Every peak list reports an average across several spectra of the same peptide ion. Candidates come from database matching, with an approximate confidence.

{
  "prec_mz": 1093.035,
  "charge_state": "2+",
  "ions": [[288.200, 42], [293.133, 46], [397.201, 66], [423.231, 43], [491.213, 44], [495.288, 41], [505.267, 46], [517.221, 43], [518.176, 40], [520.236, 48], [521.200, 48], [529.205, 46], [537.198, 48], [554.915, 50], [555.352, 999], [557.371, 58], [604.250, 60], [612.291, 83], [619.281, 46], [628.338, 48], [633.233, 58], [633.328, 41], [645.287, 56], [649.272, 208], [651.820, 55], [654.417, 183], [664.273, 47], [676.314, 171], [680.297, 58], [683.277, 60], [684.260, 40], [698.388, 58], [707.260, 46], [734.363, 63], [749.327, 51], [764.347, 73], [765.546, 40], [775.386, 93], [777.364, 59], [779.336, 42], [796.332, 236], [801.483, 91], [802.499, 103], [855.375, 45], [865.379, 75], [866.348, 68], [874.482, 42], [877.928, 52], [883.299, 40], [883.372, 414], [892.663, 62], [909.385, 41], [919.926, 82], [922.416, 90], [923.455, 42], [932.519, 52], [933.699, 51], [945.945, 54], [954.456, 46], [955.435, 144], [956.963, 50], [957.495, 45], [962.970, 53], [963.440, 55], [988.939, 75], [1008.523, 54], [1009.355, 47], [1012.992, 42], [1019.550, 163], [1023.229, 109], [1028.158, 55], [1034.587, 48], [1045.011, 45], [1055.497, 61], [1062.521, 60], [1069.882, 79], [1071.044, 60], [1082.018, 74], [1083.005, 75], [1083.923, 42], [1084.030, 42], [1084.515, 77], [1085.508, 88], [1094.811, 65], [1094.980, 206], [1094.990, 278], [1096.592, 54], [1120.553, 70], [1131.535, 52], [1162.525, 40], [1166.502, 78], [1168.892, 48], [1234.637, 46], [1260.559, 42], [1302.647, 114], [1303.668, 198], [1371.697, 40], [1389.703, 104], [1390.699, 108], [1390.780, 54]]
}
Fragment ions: b5 520.236, y5 555.352, b6 649.272, y12 2+ 651.820, y6 654.417, b7 796.332, y7 801.483, a8 855.375, b8-H2O 865.379, b8 883.372, y8 932.519, y18-H2O 2+ 945.945, y9 1019.550, precursor-H2O 2+ 1084.030, precursor-NH3 2+ 1084.515, b11 1166.502, y12 1302.647, y13-H2O 1371.697, y13 1389.703, y13 iso1 1390.699
Match: YLAGDEFSPADSMFVPVLAR
Conf.: 0.90
Close rivals: none
Mods: none | Formula: C100H149N23O30S | Intensity explained: 38% | Backbone bonds with an ion: 9 of 19 | Order not shown by the fragments: Y1-D5, P9-D11, P16-R20

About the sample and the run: Organism: Zea mays. MS2 fragmentation method: CID.